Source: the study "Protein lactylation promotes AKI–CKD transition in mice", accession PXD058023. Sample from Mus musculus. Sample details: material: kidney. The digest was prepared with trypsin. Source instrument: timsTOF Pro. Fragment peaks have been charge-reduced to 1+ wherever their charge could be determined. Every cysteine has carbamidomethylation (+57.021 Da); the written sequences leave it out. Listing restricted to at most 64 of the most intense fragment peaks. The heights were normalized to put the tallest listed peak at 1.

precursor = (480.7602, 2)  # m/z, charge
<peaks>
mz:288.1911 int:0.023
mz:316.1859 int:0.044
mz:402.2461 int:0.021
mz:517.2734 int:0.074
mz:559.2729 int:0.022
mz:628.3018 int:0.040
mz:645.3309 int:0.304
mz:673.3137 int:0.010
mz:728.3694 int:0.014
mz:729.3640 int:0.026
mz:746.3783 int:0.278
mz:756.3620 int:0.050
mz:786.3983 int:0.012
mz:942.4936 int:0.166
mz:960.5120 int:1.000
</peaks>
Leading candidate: K[hydroxyisobutyryl]TQDNIR [75%]; alternatively TLTQDNIR [15%]
Measured neutral mass: 959.506 Da
Ions assigned for the first candidate: 402.2461: y3, 517.2734: y4, 645.3309: y5, 746.3783: y6, 316.1859: b2, 559.2729: b4, 673.3137: b5, 786.3983: b6, 628.3018: y5-NH3, 728.3694: y6-H2O, 288.1911: a2, 960.5120: precursor